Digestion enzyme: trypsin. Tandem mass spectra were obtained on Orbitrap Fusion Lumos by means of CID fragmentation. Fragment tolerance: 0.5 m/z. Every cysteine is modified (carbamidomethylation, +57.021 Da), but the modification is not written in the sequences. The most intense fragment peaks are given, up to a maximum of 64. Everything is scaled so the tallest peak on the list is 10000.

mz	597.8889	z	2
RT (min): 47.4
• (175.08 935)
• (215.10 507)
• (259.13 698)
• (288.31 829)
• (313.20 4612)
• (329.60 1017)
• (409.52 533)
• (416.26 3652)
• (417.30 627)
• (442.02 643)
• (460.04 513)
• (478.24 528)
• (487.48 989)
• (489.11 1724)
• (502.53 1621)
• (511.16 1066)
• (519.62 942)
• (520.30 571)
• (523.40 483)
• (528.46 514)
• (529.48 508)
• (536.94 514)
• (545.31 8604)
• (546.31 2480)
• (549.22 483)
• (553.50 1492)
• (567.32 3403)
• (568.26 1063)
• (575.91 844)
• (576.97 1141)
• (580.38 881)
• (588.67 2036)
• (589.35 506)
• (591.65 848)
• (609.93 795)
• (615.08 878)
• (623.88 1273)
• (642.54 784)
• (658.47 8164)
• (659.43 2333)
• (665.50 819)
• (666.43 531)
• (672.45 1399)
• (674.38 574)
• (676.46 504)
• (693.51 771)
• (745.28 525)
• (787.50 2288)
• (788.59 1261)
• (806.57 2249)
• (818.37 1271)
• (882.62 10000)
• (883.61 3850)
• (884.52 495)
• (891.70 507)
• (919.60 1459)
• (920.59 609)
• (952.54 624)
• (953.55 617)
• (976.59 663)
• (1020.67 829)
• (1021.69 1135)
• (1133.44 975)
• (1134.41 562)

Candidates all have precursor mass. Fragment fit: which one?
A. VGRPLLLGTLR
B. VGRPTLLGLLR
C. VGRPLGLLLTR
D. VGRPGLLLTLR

(C)

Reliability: 99%
Fragment ions: y1 175.08 | y2-NH3 259.13 | b3 313.20 | y8++ 442.02 | b5 523.40 | b6 580.38 | a7 665.50 | y6 672.45 | b7-NH3 676.46 | b7 693.51 | b8 806.57 | y8 882.62 | y8 M+1 883.61 | a9 891.70 | b9 919.60 | b9 M+1 920.59 | b10 1020.67 | y9-NH3 1021.69